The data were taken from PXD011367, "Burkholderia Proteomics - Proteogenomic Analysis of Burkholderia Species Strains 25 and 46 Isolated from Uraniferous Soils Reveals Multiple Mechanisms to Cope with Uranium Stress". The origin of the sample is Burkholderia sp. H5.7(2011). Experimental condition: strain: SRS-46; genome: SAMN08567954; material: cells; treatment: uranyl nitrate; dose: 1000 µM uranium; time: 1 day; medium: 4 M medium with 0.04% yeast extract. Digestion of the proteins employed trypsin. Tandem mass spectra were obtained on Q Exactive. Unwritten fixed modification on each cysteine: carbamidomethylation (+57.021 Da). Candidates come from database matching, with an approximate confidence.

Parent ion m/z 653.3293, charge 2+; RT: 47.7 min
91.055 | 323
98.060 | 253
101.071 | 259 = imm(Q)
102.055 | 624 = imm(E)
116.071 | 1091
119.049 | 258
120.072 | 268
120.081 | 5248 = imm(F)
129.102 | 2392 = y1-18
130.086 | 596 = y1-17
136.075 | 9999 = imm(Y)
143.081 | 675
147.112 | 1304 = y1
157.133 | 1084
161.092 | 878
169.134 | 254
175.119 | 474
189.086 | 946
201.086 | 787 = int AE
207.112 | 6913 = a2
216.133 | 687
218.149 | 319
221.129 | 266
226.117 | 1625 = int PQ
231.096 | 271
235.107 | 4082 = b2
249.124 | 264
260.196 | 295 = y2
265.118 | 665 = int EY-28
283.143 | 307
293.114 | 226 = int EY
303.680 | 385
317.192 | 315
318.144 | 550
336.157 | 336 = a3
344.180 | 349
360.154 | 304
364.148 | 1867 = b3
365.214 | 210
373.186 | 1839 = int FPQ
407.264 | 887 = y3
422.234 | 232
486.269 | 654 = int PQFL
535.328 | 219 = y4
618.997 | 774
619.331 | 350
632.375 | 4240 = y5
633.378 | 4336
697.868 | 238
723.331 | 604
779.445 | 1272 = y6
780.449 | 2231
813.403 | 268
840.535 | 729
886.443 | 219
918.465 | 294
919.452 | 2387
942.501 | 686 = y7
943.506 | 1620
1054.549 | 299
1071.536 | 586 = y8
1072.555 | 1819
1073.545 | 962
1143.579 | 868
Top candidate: YAEYFPQFLK 0.99
PTMs: none
Monoisotopic mass: 1304.6441 Da
Precursor error: -0.1 ppm
Cleavages seen: 8 of 9
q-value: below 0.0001
Neutral mass: 1304.644 Da
Stretches of unproven order: Y1-A2